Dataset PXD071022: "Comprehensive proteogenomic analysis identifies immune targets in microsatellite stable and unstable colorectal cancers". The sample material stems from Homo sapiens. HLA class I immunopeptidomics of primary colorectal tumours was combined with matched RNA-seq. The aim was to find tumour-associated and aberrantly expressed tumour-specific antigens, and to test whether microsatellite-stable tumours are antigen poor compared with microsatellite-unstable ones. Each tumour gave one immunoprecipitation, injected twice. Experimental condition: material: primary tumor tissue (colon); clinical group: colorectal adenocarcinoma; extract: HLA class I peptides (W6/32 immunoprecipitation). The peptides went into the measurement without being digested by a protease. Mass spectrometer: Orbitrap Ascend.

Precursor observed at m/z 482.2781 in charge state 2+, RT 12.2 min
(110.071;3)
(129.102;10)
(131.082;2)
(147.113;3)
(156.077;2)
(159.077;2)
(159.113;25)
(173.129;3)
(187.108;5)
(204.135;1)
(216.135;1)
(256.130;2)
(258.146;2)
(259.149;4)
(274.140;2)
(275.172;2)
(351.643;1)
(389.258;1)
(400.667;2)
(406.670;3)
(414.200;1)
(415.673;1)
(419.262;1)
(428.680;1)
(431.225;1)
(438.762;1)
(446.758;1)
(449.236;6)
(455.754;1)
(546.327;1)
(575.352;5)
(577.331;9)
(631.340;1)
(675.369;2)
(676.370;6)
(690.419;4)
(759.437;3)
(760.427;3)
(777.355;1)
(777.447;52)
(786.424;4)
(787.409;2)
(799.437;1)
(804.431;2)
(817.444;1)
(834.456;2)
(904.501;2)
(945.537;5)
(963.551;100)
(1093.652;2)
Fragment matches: 147.113 (y1 +K), 275.172 (y2 +Q), 449.236 (y4 +SS), 577.331 (y5 +K), 690.419 (y6 +I), 777.447 (y7 +S), 438.762 (y8++ +V), 187.108 (b2 +SV), 274.140 (b3 +S), 817.444 (b8), 129.102 (y1-H2O), 258.146 (y2-NH3), 431.225 (y4-H2O), 759.437 (y7-H2O), 760.427 (y7-NH3), 256.130 (b3-H2O), 799.437 (b8-H2O), 159.113 (a2), 963.551 (p), 216.135 (internal KS)
Potential peptides: {"SVSIKSSQK": "almost certain, 99%"}
Formula: C40H74N12O15; Calculated monoisotopic mass: 962.5397 Da; Mass error: +2.1 ppm; Matched intensity: 78%; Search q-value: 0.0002; Protein's organism: Homo sapiens; Observed mass: 962.542 Da; Order taken from the database: none